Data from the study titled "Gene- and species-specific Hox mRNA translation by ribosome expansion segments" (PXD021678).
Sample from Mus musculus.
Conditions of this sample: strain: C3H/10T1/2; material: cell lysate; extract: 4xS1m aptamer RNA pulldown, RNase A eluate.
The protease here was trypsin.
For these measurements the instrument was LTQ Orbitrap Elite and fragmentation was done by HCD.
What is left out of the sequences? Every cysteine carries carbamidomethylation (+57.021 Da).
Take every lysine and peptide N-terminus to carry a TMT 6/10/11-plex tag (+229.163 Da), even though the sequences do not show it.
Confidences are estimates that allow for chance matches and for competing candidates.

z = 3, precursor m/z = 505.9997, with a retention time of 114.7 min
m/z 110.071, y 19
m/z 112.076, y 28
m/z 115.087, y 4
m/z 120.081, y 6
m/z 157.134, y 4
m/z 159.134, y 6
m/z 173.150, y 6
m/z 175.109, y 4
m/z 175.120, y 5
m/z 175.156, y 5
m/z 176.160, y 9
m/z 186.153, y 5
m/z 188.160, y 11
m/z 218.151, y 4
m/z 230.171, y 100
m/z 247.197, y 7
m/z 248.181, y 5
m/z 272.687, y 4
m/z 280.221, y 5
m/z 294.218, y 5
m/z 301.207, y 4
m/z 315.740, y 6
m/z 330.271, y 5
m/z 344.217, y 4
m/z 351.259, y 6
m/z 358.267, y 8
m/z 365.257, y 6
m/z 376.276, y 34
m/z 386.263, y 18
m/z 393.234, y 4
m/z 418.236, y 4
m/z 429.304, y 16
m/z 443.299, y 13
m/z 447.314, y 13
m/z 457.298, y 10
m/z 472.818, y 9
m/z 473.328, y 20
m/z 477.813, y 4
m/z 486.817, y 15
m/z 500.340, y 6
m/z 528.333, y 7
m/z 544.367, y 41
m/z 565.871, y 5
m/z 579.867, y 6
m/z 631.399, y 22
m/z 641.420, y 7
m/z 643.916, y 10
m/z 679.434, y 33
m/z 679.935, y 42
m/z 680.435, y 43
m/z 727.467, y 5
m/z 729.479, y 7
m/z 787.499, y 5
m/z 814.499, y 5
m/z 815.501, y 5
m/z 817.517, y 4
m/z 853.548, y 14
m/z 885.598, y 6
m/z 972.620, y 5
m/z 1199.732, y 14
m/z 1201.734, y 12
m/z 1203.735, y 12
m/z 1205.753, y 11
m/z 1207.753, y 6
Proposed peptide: KGLSQPAK
Confidence: 50%
Runners-up: KGLQSPAK, 40%
Neutral mass: 1514.977 Da
Fragment ions, taking the likeliest candidate: 230.17: cleaved tag, 544.37: y(3), 376.28: y(1), 429.30: y(2)-18, 486.82: b(5)(2+), 447.31: y(2), 358.27: y(1)-18, 294.22: b(1)(2+), 972.62: b(5), 477.81: b(5)-18(2+), 272.69: y(3)(2+)